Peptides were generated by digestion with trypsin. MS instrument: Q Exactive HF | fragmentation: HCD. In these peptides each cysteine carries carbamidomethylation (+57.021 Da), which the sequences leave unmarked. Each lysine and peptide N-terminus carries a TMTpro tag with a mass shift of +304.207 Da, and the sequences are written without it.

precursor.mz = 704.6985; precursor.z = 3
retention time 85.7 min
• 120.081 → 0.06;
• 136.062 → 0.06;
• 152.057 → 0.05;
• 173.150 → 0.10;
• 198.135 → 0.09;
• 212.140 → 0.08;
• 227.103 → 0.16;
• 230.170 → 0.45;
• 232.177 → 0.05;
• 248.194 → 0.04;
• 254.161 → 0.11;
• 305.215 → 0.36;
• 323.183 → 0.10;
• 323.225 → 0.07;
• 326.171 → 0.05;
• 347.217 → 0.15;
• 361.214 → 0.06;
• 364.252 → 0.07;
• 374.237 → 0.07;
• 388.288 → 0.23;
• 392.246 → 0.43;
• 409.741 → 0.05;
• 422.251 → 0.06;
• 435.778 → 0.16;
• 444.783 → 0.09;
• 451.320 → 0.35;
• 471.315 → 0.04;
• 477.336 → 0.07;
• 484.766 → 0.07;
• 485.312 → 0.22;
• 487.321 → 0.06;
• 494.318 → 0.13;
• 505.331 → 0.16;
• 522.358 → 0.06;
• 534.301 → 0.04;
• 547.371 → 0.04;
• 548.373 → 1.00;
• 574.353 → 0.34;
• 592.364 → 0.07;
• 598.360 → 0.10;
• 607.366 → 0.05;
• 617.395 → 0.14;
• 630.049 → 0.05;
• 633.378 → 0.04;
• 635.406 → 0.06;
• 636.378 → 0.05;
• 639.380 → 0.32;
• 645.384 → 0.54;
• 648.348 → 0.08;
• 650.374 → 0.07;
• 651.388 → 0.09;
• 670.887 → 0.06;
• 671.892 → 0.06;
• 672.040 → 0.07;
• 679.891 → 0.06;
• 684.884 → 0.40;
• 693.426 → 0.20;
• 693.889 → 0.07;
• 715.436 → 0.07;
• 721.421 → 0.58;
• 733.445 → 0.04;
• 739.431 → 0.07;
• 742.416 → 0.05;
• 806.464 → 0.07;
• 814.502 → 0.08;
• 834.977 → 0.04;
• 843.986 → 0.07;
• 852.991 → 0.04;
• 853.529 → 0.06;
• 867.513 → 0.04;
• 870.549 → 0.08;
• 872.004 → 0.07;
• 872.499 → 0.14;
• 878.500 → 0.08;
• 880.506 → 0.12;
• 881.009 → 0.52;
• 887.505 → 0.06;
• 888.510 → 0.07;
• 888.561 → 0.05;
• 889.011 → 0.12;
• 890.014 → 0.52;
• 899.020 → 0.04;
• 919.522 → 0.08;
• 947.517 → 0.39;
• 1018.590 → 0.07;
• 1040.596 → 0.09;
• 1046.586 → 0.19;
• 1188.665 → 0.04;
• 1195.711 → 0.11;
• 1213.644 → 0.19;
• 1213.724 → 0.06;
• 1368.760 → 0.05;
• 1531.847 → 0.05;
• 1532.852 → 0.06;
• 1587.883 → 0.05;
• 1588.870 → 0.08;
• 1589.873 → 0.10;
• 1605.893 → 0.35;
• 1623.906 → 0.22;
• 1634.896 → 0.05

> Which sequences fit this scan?
* SIS(+79.97)FPEVPRS(+79.97)PK (99%)

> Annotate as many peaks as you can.
120.08  imm(F)
305.22  whole tag
326.17  internal PEV
364.25  a1
392.25  b1
435.78  y5-H3PO4^2
451.32  y1
477.34  a2
484.77  y5^2
485.31  y6-H3PO4^2
487.32  b2-H2O
505.33  b2
534.30  y6^2
548.37  y2
574.35  b3-H3PO4
598.36  y8-H3PO4^2
617.40  y3-H3PO4
650.37  b9-H3PO4^2
671.89  y9-H3PO4^2
672.04  precursor-H3PO4^3
721.42  b4-H3PO4
870.55  y5-H3PO4
947.52  b6-H3PO4
1046.59  b7-H3PO4
1195.71  y8-H3PO4

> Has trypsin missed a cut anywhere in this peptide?
Cleavage did not occur after R9; the total is 1.